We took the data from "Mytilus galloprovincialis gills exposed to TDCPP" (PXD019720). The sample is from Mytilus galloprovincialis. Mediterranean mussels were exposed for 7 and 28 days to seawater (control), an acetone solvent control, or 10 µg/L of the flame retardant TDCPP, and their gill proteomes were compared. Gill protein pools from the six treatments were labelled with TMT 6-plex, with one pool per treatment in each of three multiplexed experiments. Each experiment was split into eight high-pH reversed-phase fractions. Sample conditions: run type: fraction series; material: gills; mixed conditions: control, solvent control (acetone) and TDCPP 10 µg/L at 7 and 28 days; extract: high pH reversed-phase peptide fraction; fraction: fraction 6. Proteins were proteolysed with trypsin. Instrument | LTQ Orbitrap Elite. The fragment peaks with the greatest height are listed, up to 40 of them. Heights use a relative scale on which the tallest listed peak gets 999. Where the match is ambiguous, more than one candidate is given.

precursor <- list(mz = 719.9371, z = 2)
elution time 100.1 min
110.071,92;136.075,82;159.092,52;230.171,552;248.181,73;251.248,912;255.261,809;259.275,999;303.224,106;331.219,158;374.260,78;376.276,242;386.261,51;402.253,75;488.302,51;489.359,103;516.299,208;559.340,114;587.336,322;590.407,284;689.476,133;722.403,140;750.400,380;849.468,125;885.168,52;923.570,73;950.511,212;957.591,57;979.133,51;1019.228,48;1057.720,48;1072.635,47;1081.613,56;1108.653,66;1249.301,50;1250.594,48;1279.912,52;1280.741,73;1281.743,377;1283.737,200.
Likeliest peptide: [+229.1629]-TANAYVTIK[+229.1629]
Confidence in the match: 99%
Next best: none found
Elemental formula: C60[13C]8H113N13[15N]2O18
Calculated monoisotopic mass: 1437.8597 Da
Precursor error: -0.0 ppm
Share of listed intensity explained: 46%
Organism: Mytilus galloprovincialis
Observed mass: 1437.860 Da
Residues the ladder does not order: none
Identified fragments: 376.276: y1, 489.359: y2, 590.407: y3, 689.476: y4, 923.570: y6, 1108.653: y8, 331.219: b1, 402.253: b2, 516.299: b3, 587.336: b4, 750.400: b5, 849.468: b6, 950.511: b7, 303.224: a1, 374.260: a2, 488.302: a3, 559.340: a4, 722.403: a5, 136.075: immonium Y, 230.171: intact tag